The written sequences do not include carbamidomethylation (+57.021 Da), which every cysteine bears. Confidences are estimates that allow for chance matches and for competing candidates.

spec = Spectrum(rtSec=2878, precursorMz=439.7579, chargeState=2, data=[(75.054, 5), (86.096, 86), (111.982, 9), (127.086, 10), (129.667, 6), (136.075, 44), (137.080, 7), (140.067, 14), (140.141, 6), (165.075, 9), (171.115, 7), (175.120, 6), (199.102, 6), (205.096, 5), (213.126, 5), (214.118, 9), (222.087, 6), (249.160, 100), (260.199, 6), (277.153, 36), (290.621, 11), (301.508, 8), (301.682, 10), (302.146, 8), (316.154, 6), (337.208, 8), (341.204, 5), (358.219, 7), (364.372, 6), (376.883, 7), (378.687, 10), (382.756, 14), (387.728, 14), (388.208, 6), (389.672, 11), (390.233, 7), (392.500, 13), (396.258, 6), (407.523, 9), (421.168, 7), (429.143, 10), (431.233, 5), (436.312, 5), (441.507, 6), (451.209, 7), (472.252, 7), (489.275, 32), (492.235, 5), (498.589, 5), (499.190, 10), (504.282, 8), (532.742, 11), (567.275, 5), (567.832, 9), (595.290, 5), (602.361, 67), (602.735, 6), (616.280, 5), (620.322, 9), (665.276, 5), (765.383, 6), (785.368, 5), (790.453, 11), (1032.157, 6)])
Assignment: LYIGGLSR (0.80); alternatively LYLEGKR (0.05); alternatively another sequence or form (0.15)
Fragment ions, assuming the first:
y1	175.120
y5	489.275
y6	602.361
y6^2+	301.682
b2	277.153
b3	390.233
b5	504.282
y5-NH3	472.252
a2	249.160
imm L/I	86.096
imm Y	136.075
imm Y 13C	137.080

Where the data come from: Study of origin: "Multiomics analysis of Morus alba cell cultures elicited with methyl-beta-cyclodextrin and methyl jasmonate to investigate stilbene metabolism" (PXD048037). Species: Morus alba. Morus alba cell suspension cultures were elicited with methyl-beta-cyclodextrin plus methyl jasmonate to study stilbene biosynthesis. Elicited and control cultures were sampled over a time course, and label-free proteomics was run at 24, 48 and 72 hours alongside RNA-seq used to reannotate the genome. Experimental condition: material: suspension culture cells; extract: total protein, phenol extraction, tryptic digest. The digest was prepared with trypsin. Spectra were recorded on 6550 iFunnel Q-TOF LC/MS using CID fragmentation.